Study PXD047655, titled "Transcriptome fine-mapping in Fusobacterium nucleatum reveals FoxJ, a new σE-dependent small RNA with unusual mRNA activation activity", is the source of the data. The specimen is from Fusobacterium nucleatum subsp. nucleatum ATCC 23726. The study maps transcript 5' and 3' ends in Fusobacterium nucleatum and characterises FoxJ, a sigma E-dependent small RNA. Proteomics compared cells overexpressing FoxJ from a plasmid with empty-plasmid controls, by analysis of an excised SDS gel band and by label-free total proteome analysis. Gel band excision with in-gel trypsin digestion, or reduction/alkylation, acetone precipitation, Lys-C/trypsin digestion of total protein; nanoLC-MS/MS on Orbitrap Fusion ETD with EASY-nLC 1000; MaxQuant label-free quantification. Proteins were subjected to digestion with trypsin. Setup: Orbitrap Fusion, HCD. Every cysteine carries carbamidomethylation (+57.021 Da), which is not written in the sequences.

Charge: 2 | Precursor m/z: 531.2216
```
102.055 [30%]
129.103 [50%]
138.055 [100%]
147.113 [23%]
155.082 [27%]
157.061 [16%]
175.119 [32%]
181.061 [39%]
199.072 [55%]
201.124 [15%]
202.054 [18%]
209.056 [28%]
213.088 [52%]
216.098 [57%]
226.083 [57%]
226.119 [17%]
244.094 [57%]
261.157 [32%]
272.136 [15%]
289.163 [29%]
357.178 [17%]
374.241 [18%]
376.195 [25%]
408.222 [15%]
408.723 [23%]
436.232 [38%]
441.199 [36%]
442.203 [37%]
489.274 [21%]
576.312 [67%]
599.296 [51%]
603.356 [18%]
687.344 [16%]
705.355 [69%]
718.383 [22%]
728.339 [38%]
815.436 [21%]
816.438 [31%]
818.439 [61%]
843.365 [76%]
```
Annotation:
E immonium: 102.055
b(2)-CH4SO: 155.082
y(1): 175.119
y(3)-NH3: 272.136
y(3): 289.163
y(4): 436.232
y(5): 599.296
y(6): 728.339
y(7): 843.365
Call: AM(+15.99)DEYFGGR
Estimated confidence: 99%
Other possibilities: n/a
Modifications: oxidation on M2
Elemental formula: C45H64N12O16S
Share of listed intensity explained: 23%
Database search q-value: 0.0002
Source protein: Small ribosomal subunit protein uS9 (rpsI, Q8RGG8)
Protein positions: 36-44
Measured neutral mass: 1060.429 Da
Residues the ladder does not order: A1-M2
Likely also present: NELESISNR (2+), giving b(2) 244.094, b(3) 357.178, y(3) 376.195, y(5) 576.312, y(6) 705.355, y(7) 818.439